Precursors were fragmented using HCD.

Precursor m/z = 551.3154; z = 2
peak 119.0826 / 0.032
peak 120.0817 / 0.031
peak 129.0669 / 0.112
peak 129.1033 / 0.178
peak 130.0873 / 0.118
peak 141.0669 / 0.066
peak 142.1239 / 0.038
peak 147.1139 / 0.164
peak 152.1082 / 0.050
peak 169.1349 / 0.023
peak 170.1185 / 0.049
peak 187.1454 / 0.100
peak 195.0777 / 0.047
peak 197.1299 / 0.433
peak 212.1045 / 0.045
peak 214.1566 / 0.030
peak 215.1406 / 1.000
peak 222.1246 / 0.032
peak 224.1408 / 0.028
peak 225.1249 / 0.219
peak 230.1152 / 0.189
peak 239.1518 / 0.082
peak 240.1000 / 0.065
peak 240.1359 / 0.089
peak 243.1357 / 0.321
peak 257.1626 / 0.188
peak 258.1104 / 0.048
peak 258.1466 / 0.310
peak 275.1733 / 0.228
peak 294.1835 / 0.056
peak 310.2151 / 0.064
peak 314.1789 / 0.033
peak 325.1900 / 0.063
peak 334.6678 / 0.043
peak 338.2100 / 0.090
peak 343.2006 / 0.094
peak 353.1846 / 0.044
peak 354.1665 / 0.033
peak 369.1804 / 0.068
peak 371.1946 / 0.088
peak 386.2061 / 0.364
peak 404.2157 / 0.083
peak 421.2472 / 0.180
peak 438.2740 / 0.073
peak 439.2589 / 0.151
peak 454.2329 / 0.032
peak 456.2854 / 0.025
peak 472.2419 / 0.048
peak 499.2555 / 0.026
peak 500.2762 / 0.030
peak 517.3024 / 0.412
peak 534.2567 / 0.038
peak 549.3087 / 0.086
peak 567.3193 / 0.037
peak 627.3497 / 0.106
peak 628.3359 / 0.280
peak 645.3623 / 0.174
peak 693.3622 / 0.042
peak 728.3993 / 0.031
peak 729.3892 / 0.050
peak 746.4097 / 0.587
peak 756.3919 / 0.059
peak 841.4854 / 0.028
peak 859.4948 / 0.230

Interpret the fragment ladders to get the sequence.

For precursor m/z 551.3154 and charge 2+: neutral mass 1100.616 Da.

The y-ion series, read from the C-terminus, with a start of 19.018 (water plus a proton):
y1 147.1139: +128.0961 = K
y2 275.1733: +128.0594 = Q
y3 404.2157: +129.0424 = E
y4 517.3024: +113.0867 = L/I
y5 645.3623: +128.0599 = Q
y6 746.4097: +101.0474 = T
y7 859.4948: +113.0851 = L/I
Beyond the last y ion, up to the whole peptide (MH+): 242.13 = possibly E + L/I, or K + N

These singly charged ions give only part of the sequence: [242.13 Da]LTQLEQK. Each L may be isoleucine.

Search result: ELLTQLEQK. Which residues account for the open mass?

EL accounts for the 242.13 gap (calc. 242.127).
Calculated mass 1100.608 Da; observed 1100.616 Da.

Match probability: 99%
Fragment assignments: 215.14 a2, 746.41 y6, 517.30 y4, 386.21 y3-H2O, 243.14 b2, 258.15 y2-NH3, 628.34 y5-NH3, 859.49 y7, 275.17 y2, 225.12 b2-H2O, 230.12 internal-TQ, 257.16 y2-H2O, 421.25 y7-H2O++, 129.10 y1-H2O, 645.36 y5, 147.11 y1, 439.26 b4-H2O, 130.09 y1-NH3, 627.35 y5-H2O, 343.20 internal-LTQ, 338.21 b3-H2O, 371.19 internal-QLE, 404.22 y3, 240.10 internal-EQ-H2O, 325.19 internal-LTQ-H2O, 729.39 y6-NH3, 258.11 internal-EQ, 472.24 internal-TQLE, 212.10 internal-TQ-H2O, 353.18 internal-QLE-H2O, 567.32 b5-H2O, 314.18 y5-H2O++, 728.40 y6-H2O, 500.28 y4-NH3, 841.49 y7-H2O, 499.26 internal-QLEQ, 456.29 internal-LLTQ